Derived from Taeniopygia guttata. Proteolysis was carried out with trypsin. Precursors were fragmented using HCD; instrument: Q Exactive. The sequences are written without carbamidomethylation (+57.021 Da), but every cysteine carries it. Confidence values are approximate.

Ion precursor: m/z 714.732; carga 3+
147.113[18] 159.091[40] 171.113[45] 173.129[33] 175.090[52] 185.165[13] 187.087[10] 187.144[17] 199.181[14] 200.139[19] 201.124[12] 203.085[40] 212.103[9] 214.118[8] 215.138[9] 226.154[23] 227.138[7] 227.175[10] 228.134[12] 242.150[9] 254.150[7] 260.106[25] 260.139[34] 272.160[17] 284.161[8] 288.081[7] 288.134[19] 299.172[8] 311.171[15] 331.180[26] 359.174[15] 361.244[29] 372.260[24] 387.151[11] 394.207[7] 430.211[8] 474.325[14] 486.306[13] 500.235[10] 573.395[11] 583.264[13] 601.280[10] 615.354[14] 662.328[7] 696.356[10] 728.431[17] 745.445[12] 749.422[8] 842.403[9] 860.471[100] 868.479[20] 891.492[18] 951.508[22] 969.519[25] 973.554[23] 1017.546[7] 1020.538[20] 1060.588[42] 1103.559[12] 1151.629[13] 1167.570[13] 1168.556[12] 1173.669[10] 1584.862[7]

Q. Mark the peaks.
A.
- 860.471: y8
- 175.090: a2
- 171.113: VA internal
- 1060.588: y10
- 203.085: b2
- 173.129: VT-CO internal
- 361.244: y3
- 331.180: a4
- 260.106: b3
- 969.519: b10
- 226.154: KP internal
- 973.554: y9
- 951.508: b10-H2O
- 200.139: AK internal
- 147.113: y1
- 187.144: TI-CO internal
- 359.174: b4
- 311.171: PNV internal
- 474.325: y4
- 1151.629: b12-H2O
- 201.124: VT internal
- 745.445: y7
- 228.134: AGV internal
- 387.151: N[Deamidated]GDV internal
- 573.395: y5
- 1173.669: y11
- 212.103: PN internal
- 215.138: TI internal
- 214.118: NV internal
- 430.211: b5
- 299.172: AGVA internal
- 288.081: N[Deamidated]GD internal

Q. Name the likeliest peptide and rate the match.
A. MAGVAKPNVTISIN[Deamidated]GDVITIK, probability 99%

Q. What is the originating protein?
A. Fatty acid binding protein 4 (LOC100223994, H0ZN48), residues 33 to 53.

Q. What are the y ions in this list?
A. y1, y3, y4, y5, y7, y8, y9, y10 and y11.

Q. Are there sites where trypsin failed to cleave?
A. Count: 0.